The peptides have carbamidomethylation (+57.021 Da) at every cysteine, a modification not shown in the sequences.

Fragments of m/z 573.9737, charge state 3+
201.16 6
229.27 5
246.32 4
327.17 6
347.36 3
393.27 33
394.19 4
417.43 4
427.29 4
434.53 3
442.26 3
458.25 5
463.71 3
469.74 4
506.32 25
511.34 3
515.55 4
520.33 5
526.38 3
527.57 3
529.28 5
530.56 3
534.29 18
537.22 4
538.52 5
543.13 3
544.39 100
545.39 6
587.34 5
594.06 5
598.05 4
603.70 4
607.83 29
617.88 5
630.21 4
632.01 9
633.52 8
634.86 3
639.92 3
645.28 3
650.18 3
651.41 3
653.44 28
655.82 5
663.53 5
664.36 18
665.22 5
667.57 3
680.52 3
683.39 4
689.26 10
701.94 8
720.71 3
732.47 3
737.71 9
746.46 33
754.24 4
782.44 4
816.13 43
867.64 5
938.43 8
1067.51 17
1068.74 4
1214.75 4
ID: DINDPKAIAEFLFRA
Probability: 99%
Could also be: none close
Modifications: none
Formula: C79H122N20O23
Calculated monoisotopic mass: 1718.8992 Da
Share of listed intensity explained: 73%
Cleavages seen: 11 of 14
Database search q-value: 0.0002
From protein: ADP-ribosylation factor guanine nucleotide-exchange factor sec72 (sec72, Q9P7V5)
Protein positions: 737-751
Species: Schizosaccharomyces pombe
Order taken from the database: D1-I2, P5-K6, A7-I8
Peak assignments: 544.39 = b14^3; 816.13 = b14^2; 746.46 = y13^2; 393.27 = y3; 607.83 = b11^2; 653.44 = y5; 506.32 = y4; 534.29 = b10^2; 664.36 = b12^2; 1067.51 = b10; 689.26 = y12^2; 632.01 = y11^2; 737.71 = b13^2 or y13-H2O^2; 938.43 = b9; 327.17 = y5^2; 201.16 = a2; 458.25 = b4; 469.74 = b9^2; 1214.75 = b11; 427.29 = y7^2; 782.44 = y6; 537.22 = b5-H2O; 394.19 = y3 iso1; 683.39 = b6; 246.32 = y2

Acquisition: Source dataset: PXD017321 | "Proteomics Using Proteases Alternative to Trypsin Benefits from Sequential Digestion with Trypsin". Source species: Schizosaccharomyces pombe OY26. Conditions of this sample: strain: oy26; material: whole cell lysate; extract: in-gel digest with AspN. The protein sample was treated with Asp-N for digestion. Acquisition details: instrument LTQ Orbitrap Elite, fragmentation CID. Fragment tolerance: 0.5 m/z.